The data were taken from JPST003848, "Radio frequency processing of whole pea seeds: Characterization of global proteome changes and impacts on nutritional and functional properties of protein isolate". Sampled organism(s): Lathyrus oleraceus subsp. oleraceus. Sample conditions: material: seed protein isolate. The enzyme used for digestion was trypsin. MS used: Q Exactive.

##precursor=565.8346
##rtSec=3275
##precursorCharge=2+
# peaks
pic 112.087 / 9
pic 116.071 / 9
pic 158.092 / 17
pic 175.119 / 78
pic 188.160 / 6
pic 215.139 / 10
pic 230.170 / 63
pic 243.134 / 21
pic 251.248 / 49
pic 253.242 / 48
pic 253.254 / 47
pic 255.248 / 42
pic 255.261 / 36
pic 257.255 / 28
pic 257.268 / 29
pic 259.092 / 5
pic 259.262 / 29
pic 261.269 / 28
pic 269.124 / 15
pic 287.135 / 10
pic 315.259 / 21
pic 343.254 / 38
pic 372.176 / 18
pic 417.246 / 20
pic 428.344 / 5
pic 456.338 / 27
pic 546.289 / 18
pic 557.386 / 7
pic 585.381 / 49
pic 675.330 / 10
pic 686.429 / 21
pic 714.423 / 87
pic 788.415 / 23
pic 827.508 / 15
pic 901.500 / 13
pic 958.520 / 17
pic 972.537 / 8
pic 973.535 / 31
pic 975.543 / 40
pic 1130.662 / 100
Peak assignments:
- precursor, 1130.662
- b_4, 714.423
- y_1, 175.119
- whole tag, 230.170
- b_3, 585.381
- b_1, 343.254
- b_2, 456.338
- y_6, 788.415
- a_1, 315.259
- a_4, 686.429
- y_3, 417.246
- y_4, 546.289
- int LEE, 372.176
- y_1-NH3, 158.092
- b_5, 827.508
- y_2-NH3, 287.135
- y_5, 675.330
- imm(R-NH3), 112.087
- a_3, 557.386
- a_2, 428.344
Peptide call: (tmt)-LLEELER (confidence 0.90)
Molecular formula: C47[13C]4H88N11[15N]O16 | Calculated monoisotopic mass: 1129.6546 Da | Bond coverage: 6 of 6 | Residues whose order the peaks leave open: none